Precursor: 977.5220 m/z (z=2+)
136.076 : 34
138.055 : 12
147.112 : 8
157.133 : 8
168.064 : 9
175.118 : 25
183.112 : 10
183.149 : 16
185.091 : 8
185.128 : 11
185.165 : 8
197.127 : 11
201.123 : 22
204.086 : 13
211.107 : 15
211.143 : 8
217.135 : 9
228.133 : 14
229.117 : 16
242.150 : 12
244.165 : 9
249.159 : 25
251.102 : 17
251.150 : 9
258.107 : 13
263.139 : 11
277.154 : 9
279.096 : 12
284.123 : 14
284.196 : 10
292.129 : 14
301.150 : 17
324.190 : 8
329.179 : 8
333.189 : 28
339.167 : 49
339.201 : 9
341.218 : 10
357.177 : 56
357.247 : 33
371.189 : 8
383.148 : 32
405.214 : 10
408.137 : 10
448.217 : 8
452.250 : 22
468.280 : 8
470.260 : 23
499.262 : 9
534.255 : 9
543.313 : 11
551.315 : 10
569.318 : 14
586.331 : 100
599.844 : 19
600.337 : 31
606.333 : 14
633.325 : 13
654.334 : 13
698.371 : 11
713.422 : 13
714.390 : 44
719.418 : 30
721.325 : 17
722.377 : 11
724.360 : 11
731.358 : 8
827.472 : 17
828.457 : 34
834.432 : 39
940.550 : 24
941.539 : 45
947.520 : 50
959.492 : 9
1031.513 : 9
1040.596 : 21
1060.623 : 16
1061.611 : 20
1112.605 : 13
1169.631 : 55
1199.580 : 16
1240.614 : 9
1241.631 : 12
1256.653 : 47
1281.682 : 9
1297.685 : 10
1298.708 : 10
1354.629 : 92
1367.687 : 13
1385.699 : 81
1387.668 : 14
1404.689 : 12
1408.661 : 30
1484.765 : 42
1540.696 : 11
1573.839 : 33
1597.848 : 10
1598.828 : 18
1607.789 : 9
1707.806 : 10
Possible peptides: unassigned
Observed mass: 1953.029 Da

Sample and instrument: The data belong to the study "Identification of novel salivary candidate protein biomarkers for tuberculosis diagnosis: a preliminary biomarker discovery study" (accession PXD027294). Sample organism: Homo sapiens. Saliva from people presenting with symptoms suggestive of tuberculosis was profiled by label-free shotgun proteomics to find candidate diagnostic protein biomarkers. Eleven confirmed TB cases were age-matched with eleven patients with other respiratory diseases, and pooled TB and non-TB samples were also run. Sample details: material: saliva. Digestion: trypsin. Fragment spectra were generated by HCD and measured on Q Exactive.